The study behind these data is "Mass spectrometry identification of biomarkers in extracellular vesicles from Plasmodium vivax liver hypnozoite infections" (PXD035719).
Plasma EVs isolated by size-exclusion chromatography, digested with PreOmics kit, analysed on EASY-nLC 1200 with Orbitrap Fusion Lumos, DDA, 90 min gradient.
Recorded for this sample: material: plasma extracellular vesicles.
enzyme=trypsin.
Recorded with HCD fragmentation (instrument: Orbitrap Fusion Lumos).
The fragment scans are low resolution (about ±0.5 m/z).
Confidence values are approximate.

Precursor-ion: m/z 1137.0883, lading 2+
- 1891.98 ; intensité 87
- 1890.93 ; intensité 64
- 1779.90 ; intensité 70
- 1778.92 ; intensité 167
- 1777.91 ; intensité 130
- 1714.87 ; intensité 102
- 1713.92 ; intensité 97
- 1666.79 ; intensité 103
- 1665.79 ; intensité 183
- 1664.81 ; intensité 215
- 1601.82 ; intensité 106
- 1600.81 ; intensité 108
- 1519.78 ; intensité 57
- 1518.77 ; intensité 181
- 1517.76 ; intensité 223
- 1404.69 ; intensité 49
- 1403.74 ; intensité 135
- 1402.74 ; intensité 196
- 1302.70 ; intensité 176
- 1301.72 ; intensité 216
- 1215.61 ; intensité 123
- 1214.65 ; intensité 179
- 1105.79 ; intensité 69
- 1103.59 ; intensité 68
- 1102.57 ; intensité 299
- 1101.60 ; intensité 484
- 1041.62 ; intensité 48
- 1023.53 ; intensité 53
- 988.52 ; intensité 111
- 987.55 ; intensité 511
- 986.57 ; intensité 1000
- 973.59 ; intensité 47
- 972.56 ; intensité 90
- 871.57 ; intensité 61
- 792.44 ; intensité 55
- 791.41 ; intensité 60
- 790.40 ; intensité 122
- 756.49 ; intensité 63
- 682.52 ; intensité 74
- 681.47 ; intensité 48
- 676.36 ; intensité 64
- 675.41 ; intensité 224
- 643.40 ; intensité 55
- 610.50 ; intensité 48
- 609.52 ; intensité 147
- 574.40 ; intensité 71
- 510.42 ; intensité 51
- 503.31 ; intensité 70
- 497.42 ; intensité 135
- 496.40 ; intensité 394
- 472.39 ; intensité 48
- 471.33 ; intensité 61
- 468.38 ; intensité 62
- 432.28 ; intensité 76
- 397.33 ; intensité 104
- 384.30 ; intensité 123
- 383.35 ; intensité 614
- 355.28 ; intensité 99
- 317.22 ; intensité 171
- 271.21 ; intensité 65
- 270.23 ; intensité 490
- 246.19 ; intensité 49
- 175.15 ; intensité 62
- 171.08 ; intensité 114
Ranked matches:
1. AVVIIIM(ox)DTSLDPVDTAADAAR - confident, 99%
Monoisotopic mass: 2272.1621 Da
Explained intensity: 84%
Bond coverage: 19 of 21
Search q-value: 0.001
Residues the ladder does not order: A1-V2, P13-V14
Peak annotations: b2 (171.08), y1 (175.15), y2 (246.19), b3 (270.23), y3 (317.22), a4 (355.28), b4 (383.35), b4 M+1 (384.30), y4 (432.28), a5 (468.38), b5 (496.40), b5 M+1 (497.42), y5 (503.31), y6 (574.40), b6 (609.52), b6 M+1 (610.50), y7 (675.41), y7 M+1 (676.36), b7 (756.49), y8 (790.40), y8 M+1 (791.41), b8 (871.57), b9 (972.56), b9 M+1 (973.59), y10 (986.57), y10 M+1 (987.55), b10-H2O (1041.62), y11 (1101.60), y11 M+1 (1102.57), y12 (1214.65), y12 M+1 (1215.61), y13 (1301.72), y13 M+1 (1302.70), y14 (1402.74), y14 M+1 (1403.74), y15 (1517.76), y15 M+1 (1518.77), y16 (1664.81), y16 M+1 (1665.79), y17 (1777.91), y17 M+1 (1778.92), y18 (1890.93), y18 M+1 (1891.98)